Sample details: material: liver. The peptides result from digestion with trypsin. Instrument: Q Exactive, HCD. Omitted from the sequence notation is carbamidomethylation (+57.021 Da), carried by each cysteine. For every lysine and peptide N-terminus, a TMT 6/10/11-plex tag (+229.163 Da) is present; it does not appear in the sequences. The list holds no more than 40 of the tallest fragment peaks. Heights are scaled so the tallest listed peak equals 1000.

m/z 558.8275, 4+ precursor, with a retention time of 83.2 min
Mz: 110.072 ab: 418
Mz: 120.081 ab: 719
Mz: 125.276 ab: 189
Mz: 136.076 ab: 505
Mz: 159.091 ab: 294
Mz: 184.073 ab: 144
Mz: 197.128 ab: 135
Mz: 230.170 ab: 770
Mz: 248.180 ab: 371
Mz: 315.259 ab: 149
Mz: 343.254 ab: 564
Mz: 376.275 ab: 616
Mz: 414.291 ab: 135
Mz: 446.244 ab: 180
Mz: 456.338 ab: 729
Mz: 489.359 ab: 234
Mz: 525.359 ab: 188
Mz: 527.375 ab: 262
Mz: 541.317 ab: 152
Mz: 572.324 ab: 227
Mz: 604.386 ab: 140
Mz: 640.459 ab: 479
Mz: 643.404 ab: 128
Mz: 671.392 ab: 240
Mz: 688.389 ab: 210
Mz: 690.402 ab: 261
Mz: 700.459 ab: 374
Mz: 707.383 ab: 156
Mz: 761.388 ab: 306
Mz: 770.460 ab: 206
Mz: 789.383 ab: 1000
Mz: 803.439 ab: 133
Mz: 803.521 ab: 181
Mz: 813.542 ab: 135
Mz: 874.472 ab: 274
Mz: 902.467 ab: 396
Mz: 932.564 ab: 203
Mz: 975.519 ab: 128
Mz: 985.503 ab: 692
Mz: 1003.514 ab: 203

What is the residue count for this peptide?
Number of residues: 15.

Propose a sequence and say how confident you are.
IIPFLPGHFETFDLK
Probability correct: 0.99
Also possible: nothing close

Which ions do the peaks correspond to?
230.17 (intact tag); 456.34 (b2); 120.08 (immonium F); 376.28 (y1); 343.25 (b1); 110.07 (immonium H); 700.46 (b4); 489.36 (y2); 315.26 (a1); 604.39 (y3); 813.54 (b5)

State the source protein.
Asparagine synthetase [glutamine-hydrolyzing] (ASNS, A0A8C5FGL3), residues 177 to 191.

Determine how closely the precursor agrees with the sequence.
The calculated m/z is 558.8263, so the error is +2.2 ppm.